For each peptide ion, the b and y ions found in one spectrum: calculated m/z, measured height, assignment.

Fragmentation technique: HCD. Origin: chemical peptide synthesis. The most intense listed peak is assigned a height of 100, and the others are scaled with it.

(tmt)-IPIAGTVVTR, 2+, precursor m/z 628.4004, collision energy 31
1. 175.119|4 y(1)
2. 343.254|59 b(1)
3. 457.277|3 y(9)(2+)
4. 553.391|2 b(3)
5. 624.428|1 b(4)
6. 632.373|2 y(6)
7. 703.410|4 y(7)
8. 782.497|3 b(6)
9. 816.494|2 y(8)
10. 881.566|3 b(7)
11. 913.547|100 y(9)
12. 980.634|2 b(8)
13. 1081.682|3 b(9)

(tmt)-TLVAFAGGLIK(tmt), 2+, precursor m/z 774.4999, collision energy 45
1. 331.218|100 b(1)
2. 376.276|55 y(1)
3. 444.302|79 b(2)
4. 489.360|16 y(2)
5. 543.370|47 b(3)
6. 602.444|4 y(3)
7. 614.407|33 b(4)
8. 659.465|5 y(4)
9. 716.487|9 y(5)
10. 761.476|10 b(5)
11. 787.524|7 y(6)
12. 832.513|5 b(6)
13. 889.534|4 b(7)
14. 934.592|3 y(7)
15. 946.556|6 b(8)
16. 1005.629|3 y(8)
17. 1059.640|1 b(9)

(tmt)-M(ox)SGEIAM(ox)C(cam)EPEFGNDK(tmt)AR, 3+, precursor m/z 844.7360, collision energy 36
1. 175.119|18 y(1)
2. 246.156|3 y(2)
3. 302.211|58 y(3)(2+)
4. 359.724|3 y(4)(2+)
5. 377.206|9 b(1)
6. 445.256|6 y(6)(2+)
7. 518.790|33 y(7)(2+)
8. 603.414|21 y(3)
9. 631.838|100 y(9)(2+)
10. 650.302|24 b(4)
11. 696.359|12 y(10)(2+)
12. 763.386|42 b(5)
13. 776.375|12 y(11)(2+)
14. 834.423|24 b(6)
15. 885.411|3 y(13)(2+)
16. 889.505|18 y(6)
17. 981.458|6 b(7)
18. 1034.985|6 y(16)(2+)
19. 1036.574|18 y(7)
20. 1078.501|6 y(17)(2+)
21. 1165.616|9 y(8)
22. 1262.669|70 y(9)
23. 1391.712|6 y(10)
24. 1551.742|6 y(11)

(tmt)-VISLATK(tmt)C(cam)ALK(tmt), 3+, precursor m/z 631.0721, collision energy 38
1. 329.239|100 b(1)
2. 376.276|68 y(1)
3. 442.323|42 b(2)
4. 489.360|27 y(2)
5. 529.355|27 b(3)
6. 539.346|19 y(5)(2+)
7. 560.397|25 y(3)
8. 586.394|21 b(7)(2+)
9. 589.870|25 y(6)(2+)
10. 625.389|45 y(7)(2+)
11. 642.439|22 b(4)
12. 666.410|19 b(8)(2+)
13. 681.931|20 y(8)(2+)
14. 701.928|25 b(9)(2+)
15. 713.476|21 b(5)
16. 720.428|35 y(4)
17. 725.447|56 y(9)(2+)
18. 758.470|20 b(10)(2+)
19. 781.989|81 y(10)(2+)
20. 814.524|12 b(6)
21. 1077.685|5 y(5)
22. 1178.733|6 y(6)
23. 1249.770|5 y(7)

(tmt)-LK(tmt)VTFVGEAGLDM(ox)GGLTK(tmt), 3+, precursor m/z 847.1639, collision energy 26
1. 350.760|2 b(2)(2+)
2. 376.276|26 y(1)
3. 400.294|4 b(3)(2+)
4. 426.247|7 y(6)(2+)
5. 450.818|7 b(4)(2+)
6. 477.323|50 y(2)
7. 483.760|12 y(7)(2+)
8. 524.352|14 b(5)(2+)
9. 540.302|8 y(8)(2+)
10. 568.813|13 y(9)(2+)
11. 573.886|40 b(6)(2+)
12. 590.407|13 y(3)
13. 602.397|11 b(7)(2+)
14. 604.331|13 y(10)(2+)
15. 647.429|18 y(4)
16. 666.918|44 b(8)(2+)
17. 697.363|11 y(12)(2+)
18. 702.437|63 b(9)(2+)
19. 704.450|46 y(5)
20. 730.948|60 b(10)(2+)
21. 746.898|3 y(13)(2+)
22. 787.490|82 b(11)(2+)
23. 845.003|100 b(12)(2+)
24. 851.486|32 y(6)
25. 918.521|34 b(13)(2+)
26. 947.031|18 b(14)(2+)
27. 966.513|35 y(7)
28. 975.542|14 b(15)(2+)
29. 1032.084|18 b(16)(2+)
30. 1047.697|4 b(5)
31. 1079.597|3 y(8)
32. 1082.608|7 b(17)(2+)
33. 1136.618|13 y(9)
34. 1146.765|6 b(6)
35. 1207.655|8 y(10)
36. 1332.829|6 b(8)
37. 1393.719|5 y(12)
38. 1403.866|5 b(9)

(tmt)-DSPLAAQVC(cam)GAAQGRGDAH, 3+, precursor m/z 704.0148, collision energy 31
1. 156.077|100 y(1)
2. 227.114|32 y(2)
3. 345.197|16 b(1)
4. 406.194|8 y(8)(2+)
5. 432.229|12 b(2)
6. 470.223|8 y(10)(2+)
7. 550.239|28 y(11)(2+)
8. 599.773|16 y(12)(2+)
9. 612.285|16 y(6)
10. 642.366|52 b(4)
11. 699.321|4 y(14)(2+)
12. 713.403|76 b(5)
13. 740.343|16 y(7)
14. 784.440|52 b(6)
15. 811.381|20 y(8)
16. 882.418|12 y(9)
17. 883.424|8 y(18)(2+)
18. 912.499|48 b(7)
19. 939.439|44 y(10)
20. 942.465|52 b(17)(2+)
21. 977.984|28 b(18)(2+)
22. 1011.567|16 b(8)
23. 1099.470|56 y(11)
24. 1198.538|20 y(12)

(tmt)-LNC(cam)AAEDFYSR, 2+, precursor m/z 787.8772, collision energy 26
1. 175.119|19 y(1)
2. 262.151|3 y(2)
3. 343.254|33 b(1)
4. 425.214|3 y(3)
5. 457.297|11 b(2)
6. 572.283|100 y(4)
7. 617.328|9 b(3)
8. 687.310|17 y(5)
9. 688.365|12 b(4)
10. 759.402|13 b(5)
11. 816.352|3 y(6)
12. 887.389|6 y(7)
13. 888.445|18 b(6)
14. 958.427|9 y(8)
15. 1003.472|100 b(7)
16. 1118.457|11 y(9)
17. 1150.540|20 b(8)
18. 1232.500|31 y(10)
19. 1313.603|10 b(9)
20. 1400.635|10 b(10)

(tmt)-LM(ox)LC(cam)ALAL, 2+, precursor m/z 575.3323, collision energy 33
1. 132.102|13 y(1)
2. 203.139|25 y(2)
3. 343.254|3 b(1)
4. 490.290|12 b(2)
5. 603.374|15 b(3)
6. 763.404|20 b(4)
7. 834.442|100 b(5)
8. 947.526|30 b(6)
9. 1018.563|6 b(7)

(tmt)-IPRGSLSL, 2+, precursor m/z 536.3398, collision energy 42
1. 132.102|26 y(1)
2. 219.134|48 y(2)
3. 327.218|13 b(4)(2+)
4. 343.254|100 b(1)
5. 370.734|18 b(5)(2+)
6. 427.276|12 b(6)(2+)
7. 470.793|28 b(7)(2+)
8. 632.373|2 y(6)
9. 653.430|1 b(4)
10. 729.425|54 y(7)
11. 740.462|3 b(5)
12. 853.546|2 b(6)

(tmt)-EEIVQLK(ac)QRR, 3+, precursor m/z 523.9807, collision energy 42
1. 175.119|42 y(1)
2. 230.143|2 y(3)(2+)
3. 315.196|1 y(4)(2+)
4. 331.220|6 y(2)
5. 359.213|18 b(1)
6. 371.738|3 y(5)(2+)
7. 459.279|4 y(3)
8. 485.301|4 y(7)(2+)
9. 488.255|100 b(2)
10. 541.843|5 y(8)(2+)
11. 601.339|74 b(3)
12. 606.365|6 y(9)(2+)
13. 629.384|3 y(4)
14. 698.411|5 b(9)(2+)
15. 700.408|31 b(4)
16. 742.468|2 y(5)
17. 828.466|12 b(5)
18. 941.551|3 b(6)